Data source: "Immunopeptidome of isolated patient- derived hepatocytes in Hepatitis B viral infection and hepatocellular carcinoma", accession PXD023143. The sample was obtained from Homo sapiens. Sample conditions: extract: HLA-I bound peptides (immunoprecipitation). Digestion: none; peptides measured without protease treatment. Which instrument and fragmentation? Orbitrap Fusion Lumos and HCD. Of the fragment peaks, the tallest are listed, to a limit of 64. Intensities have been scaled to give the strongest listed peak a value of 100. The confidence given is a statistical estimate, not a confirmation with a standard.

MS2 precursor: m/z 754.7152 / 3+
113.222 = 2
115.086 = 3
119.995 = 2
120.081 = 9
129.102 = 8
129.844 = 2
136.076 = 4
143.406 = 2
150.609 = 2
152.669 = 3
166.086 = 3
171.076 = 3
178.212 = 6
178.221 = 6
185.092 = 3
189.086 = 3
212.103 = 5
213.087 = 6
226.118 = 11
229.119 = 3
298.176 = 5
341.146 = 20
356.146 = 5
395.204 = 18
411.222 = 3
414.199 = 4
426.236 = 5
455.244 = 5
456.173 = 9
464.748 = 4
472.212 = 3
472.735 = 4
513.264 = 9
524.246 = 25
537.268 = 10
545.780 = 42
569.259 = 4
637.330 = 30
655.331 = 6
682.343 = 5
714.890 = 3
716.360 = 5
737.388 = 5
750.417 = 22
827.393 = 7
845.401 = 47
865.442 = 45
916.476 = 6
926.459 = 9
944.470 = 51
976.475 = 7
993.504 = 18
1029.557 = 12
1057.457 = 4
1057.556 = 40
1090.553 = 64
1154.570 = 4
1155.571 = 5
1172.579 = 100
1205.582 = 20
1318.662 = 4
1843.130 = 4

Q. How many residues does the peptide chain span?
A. 19 residues.

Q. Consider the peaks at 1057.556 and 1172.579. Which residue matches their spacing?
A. Gap: 115.023 | Match: aspartate (D) | Residue mass: 115.027

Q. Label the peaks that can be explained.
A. {"y3": 395.20, "y4": 524.25, "y5": 637.33, "y6": 750.42, "y7": 865.44, "y8": 993.50, "y9": 1090.55, "y9^2+": 545.78, "y10": 1205.58, "y11": 1318.66, "b6": 716.36, "b7": 845.40, "b8": 944.47, "b8^2+": 472.74, "b9": 1057.56, "b10": 1172.58, "y8-NH3": 976.48, "y9-NH3^2+": 537.27, "b7-H2O": 827.39, "b7-H2O^2+": 414.20, "b8-H2O": 926.46, "b10-H2O": 1154.57, "a2": 189.09, "a8": 916.48, "a9": 1029.56, "DP-CO internal": 185.09, "DP internal": 213.09, "PQ internal": 226.12, "EV internal": 229.12, "DPQ internal": 341.15, "DPQD internal": 456.17, "Imm-Y": 136.08, "b10-H2O M+1": 1155.57}

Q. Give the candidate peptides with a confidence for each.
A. ESIRETEVIDPQDLLEGRY
Match confidence: firm